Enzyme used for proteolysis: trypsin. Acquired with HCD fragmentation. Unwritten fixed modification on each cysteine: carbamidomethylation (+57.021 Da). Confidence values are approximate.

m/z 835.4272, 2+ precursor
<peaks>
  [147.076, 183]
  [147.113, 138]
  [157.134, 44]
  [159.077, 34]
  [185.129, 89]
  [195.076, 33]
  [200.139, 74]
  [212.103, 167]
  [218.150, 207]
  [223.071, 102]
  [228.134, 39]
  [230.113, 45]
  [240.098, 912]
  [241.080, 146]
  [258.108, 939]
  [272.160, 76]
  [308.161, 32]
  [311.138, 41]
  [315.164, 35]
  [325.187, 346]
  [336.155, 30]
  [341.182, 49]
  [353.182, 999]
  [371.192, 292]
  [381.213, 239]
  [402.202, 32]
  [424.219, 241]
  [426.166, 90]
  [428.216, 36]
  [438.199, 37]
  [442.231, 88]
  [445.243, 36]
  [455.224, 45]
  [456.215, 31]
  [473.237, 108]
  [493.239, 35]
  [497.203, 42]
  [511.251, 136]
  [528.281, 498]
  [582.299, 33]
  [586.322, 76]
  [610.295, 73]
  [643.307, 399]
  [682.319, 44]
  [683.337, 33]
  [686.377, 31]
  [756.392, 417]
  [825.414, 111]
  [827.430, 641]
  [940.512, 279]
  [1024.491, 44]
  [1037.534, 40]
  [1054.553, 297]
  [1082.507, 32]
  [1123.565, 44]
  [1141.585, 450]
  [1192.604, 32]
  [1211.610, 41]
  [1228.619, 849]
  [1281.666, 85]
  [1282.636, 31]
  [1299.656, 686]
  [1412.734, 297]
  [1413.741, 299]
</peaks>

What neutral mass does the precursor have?
1668.840 Da. Working: subtract the proton mass 1.00728 from the m/z, then multiply by 2.

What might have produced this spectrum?
  EQLASSNLALDFYAK 0.99

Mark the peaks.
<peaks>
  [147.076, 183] unknown
  [147.113, 138] y(1)
  [157.134, 44] int. LA-CO
  [159.077, 34] int. AS
  [185.129, 89] int. LA
  [195.076, 33] unknown
  [200.139, 74] y(2)-H2O
  [212.103, 167] unknown
  [218.150, 207] y(2)
  [223.071, 102] unknown
  [228.134, 39] int. NL
  [230.113, 45] a(2)
  [240.098, 912] b(2)-H2O
  [241.080, 146] b(2)-NH3
  [258.108, 939] b(2)
  [272.160, 76] int. LAS
  [308.161, 32] unknown
  [311.138, 41] int. FY
  [315.164, 35] int. SNL
  [325.187, 346] unknown
  [336.155, 30] unknown
  [341.182, 49] unknown
  [353.182, 999] b(3)-H2O
  [371.192, 292] b(3)
  [381.213, 239] y(3)
  [402.202, 32] unknown
  [424.219, 241] b(4)-H2O
  [426.166, 90] int. DFY
  [428.216, 36] unknown
  [438.199, 37] unknown
  [442.231, 88] b(4)
  [445.243, 36] unknown
  [455.224, 45] unknown
  [456.215, 31] unknown
  [473.237, 108] unknown
  [493.239, 35] unknown
  [497.203, 42] int. DFYA
  [511.251, 136] b(5)-H2O
  [528.281, 498] y(4)
  [582.299, 33] unknown
  [586.322, 76] unknown
  [610.295, 73] unknown
  [643.307, 399] y(5)
  [682.319, 44] unknown
  [683.337, 33] unknown
  [686.377, 31] unknown
  [756.392, 417] y(6)
  [825.414, 111] b(8)-H2O
  [827.430, 641] y(7)
  [940.512, 279] y(8)
  [1024.491, 44] unknown
  [1037.534, 40] y(9)-NH3
  [1054.553, 297] y(9)
  [1082.507, 32] unknown
  [1123.565, 44] unknown
  [1141.585, 450] y(10)
  [1192.604, 32] unknown
  [1211.610, 41] unknown
  [1228.619, 849] y(11)
  [1281.666, 85] unknown
  [1282.636, 31] y(12)-NH3
  [1299.656, 686] y(12)
  [1412.734, 297] y(13)
  [1413.741, 299] y(13) 13C
</peaks>

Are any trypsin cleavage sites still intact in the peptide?
It has none.

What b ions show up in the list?
b2, b3 and b4.